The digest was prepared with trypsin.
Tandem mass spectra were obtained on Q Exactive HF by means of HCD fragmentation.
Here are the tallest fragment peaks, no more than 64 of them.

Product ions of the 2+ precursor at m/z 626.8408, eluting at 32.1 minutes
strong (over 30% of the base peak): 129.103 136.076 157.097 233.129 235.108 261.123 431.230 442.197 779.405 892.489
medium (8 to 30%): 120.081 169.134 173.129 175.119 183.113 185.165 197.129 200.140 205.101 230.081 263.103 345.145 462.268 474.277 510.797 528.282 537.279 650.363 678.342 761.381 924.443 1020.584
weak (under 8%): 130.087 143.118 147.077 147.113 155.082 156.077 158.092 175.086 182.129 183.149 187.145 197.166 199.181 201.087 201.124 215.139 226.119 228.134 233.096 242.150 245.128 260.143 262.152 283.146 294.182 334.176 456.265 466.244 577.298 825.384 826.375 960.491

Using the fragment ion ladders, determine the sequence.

The precursor m/z of 626.8408 at charge 2+ translates to a neutral mass of 1251.667 Da.

Starting from water plus a proton (19.018), the y series reads from the C-terminus:
y1 175.119: +156.101 = R
y3 466.244: +291.125 = a gap that fits Q + Y (order open)
y4 537.279: +71.035 = A
y5 650.363: +113.084 = L/I
y6 779.405: +129.042 = E
y7 892.489: +113.084 = L/I
y8 1020.584: +128.095 = K
Whole peptide (MH+) minus the last y ion: 232.09 = a gap that fits M + T (order open)

Take a proton (1.007) as the start and read the b series from the N-terminus:
b2 233.096: +232.089 = a gap that fits M + T (order open)
b4 474.277: +241.181 = a gap that fits K + L/I (order open)

From these steps alone: [232.089 Da]KLELA[291.125 Da]R. I and L are not distinguished.

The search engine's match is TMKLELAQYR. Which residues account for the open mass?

Gap 232.089 -> TM (232.088)
Gap 291.125 -> QY (291.122)
Whole peptide: calculated 1251.665 Da, measured 1251.667.

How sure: 0.99
Ion assignments:
ion	m/z
immonium Y	136.076
y1-NH3	158.092
y1	175.119
a2	205.101
b2	233.096
b4-H2O	456.265
y3	466.244
b4	474.277
y8^2	510.797
y4	537.279
y5	650.363
y6	779.405
y7	892.489
y8	1020.584